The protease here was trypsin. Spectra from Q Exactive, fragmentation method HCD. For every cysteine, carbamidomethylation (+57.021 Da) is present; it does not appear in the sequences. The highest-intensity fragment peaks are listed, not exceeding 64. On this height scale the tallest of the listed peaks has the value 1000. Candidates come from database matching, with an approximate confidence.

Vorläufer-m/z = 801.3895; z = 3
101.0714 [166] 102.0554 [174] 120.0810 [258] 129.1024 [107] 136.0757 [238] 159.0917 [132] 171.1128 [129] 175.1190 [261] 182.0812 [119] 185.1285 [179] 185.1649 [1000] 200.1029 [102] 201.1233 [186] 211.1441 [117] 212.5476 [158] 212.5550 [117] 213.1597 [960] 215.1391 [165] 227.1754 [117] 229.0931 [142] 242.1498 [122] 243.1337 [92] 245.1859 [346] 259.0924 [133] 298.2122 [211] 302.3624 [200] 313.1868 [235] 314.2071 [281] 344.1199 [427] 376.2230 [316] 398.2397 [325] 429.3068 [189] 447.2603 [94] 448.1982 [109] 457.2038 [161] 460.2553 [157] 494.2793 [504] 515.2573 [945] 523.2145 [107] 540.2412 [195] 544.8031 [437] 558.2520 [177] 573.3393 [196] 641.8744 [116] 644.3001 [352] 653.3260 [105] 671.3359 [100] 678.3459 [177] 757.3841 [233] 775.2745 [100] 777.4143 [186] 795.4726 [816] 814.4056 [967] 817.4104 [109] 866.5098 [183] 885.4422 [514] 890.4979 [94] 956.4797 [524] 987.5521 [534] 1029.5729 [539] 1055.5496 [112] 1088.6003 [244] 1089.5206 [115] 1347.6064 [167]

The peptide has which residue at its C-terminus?
R, arginine.

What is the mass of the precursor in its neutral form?
M = (m/z − 1.00728) × 3 = 2401.147 Da.

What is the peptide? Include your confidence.
IAQFLDESGQEEVAAGLEPQDR 0.99

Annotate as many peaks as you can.
y1 +R at 175.1190; y4 +PQD at 515.2573; y5 +E at 644.3001; y6 +L at 757.3841; y7 +G at 814.4056; y8 +A at 885.4422; y9 +A at 956.4797; y10 +V at 1055.5496; b2 +IA at 185.1285; b3 +Q at 313.1868; b4 +F at 460.2553; b5 +L at 573.3393; b7 +DE at 817.4104; b10 +SGQ at 1089.5206; b12 +EE at 1347.6064; b6-NH3 at 671.3359; int. AAG at 200.1029; int. VAA at 242.1498; Imm-Q at 101.0714; Imm-E at 102.0554; Imm-F at 120.0810

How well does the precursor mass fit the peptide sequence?
+2.9 ppm, based on a calculated m/z of 801.3872.

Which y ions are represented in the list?
y1, y4, y5, y6, y7, y8, y9 and y10.